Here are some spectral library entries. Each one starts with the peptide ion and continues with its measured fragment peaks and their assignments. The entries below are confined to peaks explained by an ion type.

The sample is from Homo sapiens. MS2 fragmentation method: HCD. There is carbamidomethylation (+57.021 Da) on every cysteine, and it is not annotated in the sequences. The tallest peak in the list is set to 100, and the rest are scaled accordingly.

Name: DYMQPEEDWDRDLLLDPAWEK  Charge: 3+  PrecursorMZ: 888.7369
101.072 11 Imm-Q
102.056 6 Imm-E
104.053 31 Imm-M
129.103 11 y1-H2O
130.087 6 y1-NH3
136.076 15 Imm-Y
147.113 13 y1
159.092 16 Imm-W
227.103 5 int PE
251.103 84 a2
258.145 6 y2-H2O
260.107 30 int MQ
276.156 10 y2
279.098 83 b2
316.130 5 int WE
355.179 6 int PAW
410.138 21 b3
462.236 15 y3
484.219 10 int PAWE
630.325 100 y5
745.352 10 y6
828.924 6 y13^2+
858.438 8 y7
1064.006 54 y17^2+
1119.525 10 y18-NH3^2+
Probability correct: 99%

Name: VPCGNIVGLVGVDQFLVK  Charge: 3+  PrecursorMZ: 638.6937
120.082 75 Imm-F
129.103 62 y1-H2O
130.087 20 y1-NH3
147.114 36 y1
157.098 13 int VG
169.135 17 a2
200.141 20 int NI-CO
228.135 12 int NI
244.094 27 int DQ
246.183 18 y2
359.266 14 y3
391.161 19 int DQF
429.157 24 int PCGN
504.249 12 int DQFL
506.339 11 y4
528.224 20 b5
542.241 32 int PCGNI
613.315 30 a6
624.284 17 b6-NH3
634.393 13 y5
641.310 68 b6
749.421 48 y6
780.378 19 b8-NH3
797.401 85 b8
848.494 19 y7
905.514 100 y8
910.484 39 b9
1004.581 17 y9
Probability correct: 99%